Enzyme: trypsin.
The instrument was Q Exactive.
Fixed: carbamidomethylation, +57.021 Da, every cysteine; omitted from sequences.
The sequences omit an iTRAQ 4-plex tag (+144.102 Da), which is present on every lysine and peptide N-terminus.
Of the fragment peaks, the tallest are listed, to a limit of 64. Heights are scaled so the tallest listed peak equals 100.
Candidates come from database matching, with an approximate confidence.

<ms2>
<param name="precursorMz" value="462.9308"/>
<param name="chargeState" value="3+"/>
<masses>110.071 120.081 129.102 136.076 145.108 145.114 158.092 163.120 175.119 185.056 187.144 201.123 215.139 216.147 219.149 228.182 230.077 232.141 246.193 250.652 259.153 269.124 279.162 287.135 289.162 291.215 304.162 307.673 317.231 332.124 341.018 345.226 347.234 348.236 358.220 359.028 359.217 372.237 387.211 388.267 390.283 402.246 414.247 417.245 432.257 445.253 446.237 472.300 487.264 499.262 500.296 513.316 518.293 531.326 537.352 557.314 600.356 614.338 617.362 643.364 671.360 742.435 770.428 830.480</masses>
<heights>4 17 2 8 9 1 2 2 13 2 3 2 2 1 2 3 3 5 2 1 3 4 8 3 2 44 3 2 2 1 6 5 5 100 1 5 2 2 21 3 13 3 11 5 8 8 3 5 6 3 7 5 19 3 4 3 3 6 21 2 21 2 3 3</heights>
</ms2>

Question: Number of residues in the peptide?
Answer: Number of residues: 13.

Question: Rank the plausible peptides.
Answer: AGNLGGGVVTIER (confidence 99%)

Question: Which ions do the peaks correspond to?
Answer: whole tag = 145.108, y1-NH3 = 158.092, y1 = 175.119, b1 = 216.147, y2-NH3 = 287.135, y2 = 304.162, a3 = 359.217, b3 = 387.211, y3 = 417.245, a4 = 472.300, b4 = 500.296, y4 = 518.293, b5 = 557.314, b6 = 614.338, y5 = 617.362, a7 = 643.364, b7 = 671.360, a8 = 742.435, b8 = 770.428, y8 = 830.480

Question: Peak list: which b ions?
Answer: b1, b3, b4, b5, b6, b7 and b8.

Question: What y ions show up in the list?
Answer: y1, y2, y3, y4, y5 and y8.

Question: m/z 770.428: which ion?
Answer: m/z 770.428 is assigned as b8, that is, the first 8 residues (AGNLGGGV), charge 1+.

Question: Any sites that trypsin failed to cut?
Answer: It has none.